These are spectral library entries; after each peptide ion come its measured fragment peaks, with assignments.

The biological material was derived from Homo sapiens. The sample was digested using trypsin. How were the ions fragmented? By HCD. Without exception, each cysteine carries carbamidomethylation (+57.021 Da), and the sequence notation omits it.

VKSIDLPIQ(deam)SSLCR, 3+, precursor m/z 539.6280
751.340 : 100 [y6+]
301.059 : 96
622.295 : 96 [y5+]
656.400 : 65 [b6+]
300.062 : 65
299.061 : 59
302.058 : 53
323.145 : 49
129.102 : 44
418.034 : 33
335.149 : 33 [y2+]
239.126 : 31
102.055 : 29
145.101 : 29
733.323 : 26 [y6-H2O+]
167.055 : 26
123.080 : 25
183.149 : 23
113.060 : 23
535.263 : 23 [y4+]
210.024 : 21
864.418 : 21 [y7+]
640.363 : 20
316.062 : 13
175.119 : 13 [y1+]
417.034 : 12
193.121 : 11
168.055 : 11
377.229 : 11 [b7++]
173.128 : 10
303.056 : 10
522.901 : 10
281.136 : 10
543.312 : 10 [b5+]
101.060 : 10
316.151 : 10 [internal SID]
221.117 : 9
160.043 : 9
295.151 : 9
109.065 : 9
Confidence in the match: confident

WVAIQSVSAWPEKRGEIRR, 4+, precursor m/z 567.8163
258.161 : 100 [a2+]
743.409 : 98 [y12++ iso1]
159.092 : 89 [W immonium]
742.908 : 86 [y12++]
836.460 : 69 [y14++ iso1]
570.834 : 62 [y9++]
175.119 : 57 [y1+]
835.958 : 57 [y14++]
241.134 : 55
594.656 : 43
900.490 : 41 [y15++ iso1]
157.134 : 37
802.431 : 37
286.156 : 31 [b2+]
662.036 : 31 [y17+++ iso1]
299.089 : 30
170.060 : 30
574.320 : 29
899.987 : 27 [y15++]
699.392 : 27 [y11++]
734.401 : 26 [y12-NH3++]
792.943 : 26 [y13++ iso1]
663.876 : 25 [y10++]
186.128 : 25
158.064 : 24
664.863 : 24
132.081 : 24
792.442 : 24 [y13++]
827.454 : 23 [y14-NH3++]
673.389 : 22
130.065 : 22
891.481 : 21 [y15-NH3++]
187.087 : 21
357.193 : 20 [b3+]
289.104 : 19
661.703 : 18 [y17+++]
457.786 : 18 [y7++]
213.139 : 17
600.662 : 16
594.327 : 15
Confidence in the match: confident

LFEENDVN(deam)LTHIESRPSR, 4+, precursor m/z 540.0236
655.847 : 100 [y11++]
120.082 : 91 [F immonium]
233.166 : 64 [a2+]
598.333 : 49 [y10++]
541.791 : 35 [y9++]
185.166 : 32
136.077 : 30
249.161 : 27
159.092 : 26
705.882 : 23 [y12++ iso1]
803.399 : 23
705.382 : 22 [y12++]
261.161 : 20 [b2+]
439.708 : 19
647.336 : 17 [y11-NH3++]
470.155 : 16
143.119 : 16
175.120 : 15 [y1+]
301.674 : 15 [y5++]
703.333 : 14
491.768 : 13 [y8++ iso1]
491.269 : 13 [y8++]
702.833 : 13
201.124 : 13 [internal N(deam)L-CO]
102.056 : 13 [E immonium]
249.125 : 12 [internal FE-CO]
819.918 : 12 [y14++]
430.702 : 12
355.126 : 11
129.103 : 11
213.161 : 11
230.078 : 10 [internal ND]
762.894 : 10 [y13++]
241.082 : 10
171.114 : 9
110.072 : 9 [H immonium]
277.120 : 9 [internal FE]
968.331 : 9
272.173 : 9
229.119 : 9 [internal N(deam)L]
Confidence in the match: confident

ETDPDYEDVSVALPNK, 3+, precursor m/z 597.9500
358.210 : 100 [y3+]
542.331 : 56 [y5+]
728.436 : 48 [y7+]
120.081 : 47
129.103 : 38 [y1-H2O+]
454.974 : 33
786.421 : 32
641.401 : 30 [y6+]
620.226 : 29 [internal PDYED]
799.437 : 28
379.222 : 26
729.425 : 25
213.088 : 25 [b2-H2O+]
136.077 : 25 [Y immonium]
471.298 : 24 [y4+]
686.365 : 23
965.337 : 22 [b8+]
721.278 : 21 [b6+]
464.968 : 20
757.438 : 19
313.026 : 13
187.108 : 12 [internal VS]
212.104 : 12 [internal PN]
267.116 : 11
703.260 : 11 [b6-H2O+]
328.116 : 11 [b3-H2O+]
195.077 : 11
600.310 : 10
572.305 : 10
540.198 : 10 [b5-H2O+]
602.318 : 9
201.125 : 9
736.386 : 9
191.118 : 8
173.130 : 8
159.114 : 8 [internal VS-CO]
147.114 : 8 [y1+]
284.011 : 8
229.119 : 7
505.195 : 7 [internal PDYE]
Confidence in the match: confident